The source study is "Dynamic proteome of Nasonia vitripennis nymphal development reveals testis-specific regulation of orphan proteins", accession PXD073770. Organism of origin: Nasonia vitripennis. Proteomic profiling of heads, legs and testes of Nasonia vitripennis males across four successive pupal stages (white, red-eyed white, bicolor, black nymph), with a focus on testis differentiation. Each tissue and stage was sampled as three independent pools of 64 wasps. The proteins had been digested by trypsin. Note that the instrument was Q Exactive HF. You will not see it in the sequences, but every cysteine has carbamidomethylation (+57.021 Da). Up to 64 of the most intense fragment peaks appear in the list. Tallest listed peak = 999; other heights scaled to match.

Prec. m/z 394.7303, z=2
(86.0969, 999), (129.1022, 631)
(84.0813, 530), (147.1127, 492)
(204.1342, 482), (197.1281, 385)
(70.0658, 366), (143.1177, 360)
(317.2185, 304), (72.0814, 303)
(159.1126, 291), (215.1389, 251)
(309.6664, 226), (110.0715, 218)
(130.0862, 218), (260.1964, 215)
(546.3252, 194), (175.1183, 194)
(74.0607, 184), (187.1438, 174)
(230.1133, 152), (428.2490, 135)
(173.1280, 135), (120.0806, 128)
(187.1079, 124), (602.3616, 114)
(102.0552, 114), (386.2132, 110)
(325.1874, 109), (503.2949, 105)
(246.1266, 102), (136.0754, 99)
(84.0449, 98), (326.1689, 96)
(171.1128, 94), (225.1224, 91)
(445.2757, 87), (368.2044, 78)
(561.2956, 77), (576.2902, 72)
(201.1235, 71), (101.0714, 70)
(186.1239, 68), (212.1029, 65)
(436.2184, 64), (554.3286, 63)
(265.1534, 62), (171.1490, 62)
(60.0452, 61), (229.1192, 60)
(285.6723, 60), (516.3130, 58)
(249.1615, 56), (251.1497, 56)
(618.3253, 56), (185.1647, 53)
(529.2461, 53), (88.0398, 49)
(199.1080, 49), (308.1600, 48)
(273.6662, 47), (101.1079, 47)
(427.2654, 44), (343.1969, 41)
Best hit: ELTQLGK
Conf.: 90%
Alternatives: KVDEGLK (prob. 5%)
Modified residues: none | Elemental formula: C34H61N9O12 | Calculated mass: 787.4440 Da | Mass error: +2.6 ppm | Explained intensity: 54% | Residues the ladder does not order: E1-L2
Labelled peaks for the first candidate: 147.1127 = y1+, 204.1342 = y2+, 317.2185 = y3+, 445.2757 = y4+, 546.3252 = y5+, 273.6662 = y5++, 129.1022 = y1-H2O+, 130.0862 = y1-NH3+, 186.1239 = y2-H2O+, 187.1079 = y2-NH3+, 427.2654 = y4-H2O+, 428.2490 = y4-NH3+, 265.1534 = y5-NH3++, 225.1224 = b2-H2O+, 326.1689 = b3-H2O+, 102.0552 = a1+, 215.1389 = a2+, 386.2132 = prec-NH3++, 325.1874 = internal LTQ-H2O, 343.1969 = internal LTQ, 74.0607 = imm. T, 84.0449 = imm. E-H2O, 84.0813 = imm. K-NH3, 86.0969 = imm. L/I, 101.0714 = imm. Q, 101.1079 = imm. K